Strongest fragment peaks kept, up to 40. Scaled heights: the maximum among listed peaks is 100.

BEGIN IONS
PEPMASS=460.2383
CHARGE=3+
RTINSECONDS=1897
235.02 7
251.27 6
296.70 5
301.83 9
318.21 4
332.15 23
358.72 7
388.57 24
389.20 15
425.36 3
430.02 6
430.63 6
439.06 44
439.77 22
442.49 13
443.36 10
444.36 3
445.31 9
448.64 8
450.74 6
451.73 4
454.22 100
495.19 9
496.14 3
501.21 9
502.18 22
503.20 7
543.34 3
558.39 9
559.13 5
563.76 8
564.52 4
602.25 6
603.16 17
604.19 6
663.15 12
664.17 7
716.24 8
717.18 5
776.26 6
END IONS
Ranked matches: {"PHPYPALTPEQ(deam)K": "95%"}
Monoisotopic mass: 1377.6929 Da | Intensity explained: 67% | Precursor neutral mass: 1377.693 Da | Order not fixed by the main ion series: P1-H2, P3-Y4, P9-K12
Peak labels: 235.02 b2, 296.70 b5^2, 332.15 b3 or b6^2, 358.72 y6^2, 388.57 b7^2, 439.06 b8^2, 442.49 y8^2, 454.22 parent-18^3, 495.19 b4, 496.14 b4 13C, 502.18 y4, 503.20 y4 13C, 563.76 y10-18^2, 603.16 y5, 604.19 y5 13C, 663.15 b6, 716.24 y6, 776.26 b7

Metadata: Digestion was done with trypsin. Frag. method: CID. MS2 resolution: low (0.5 m/z tolerance).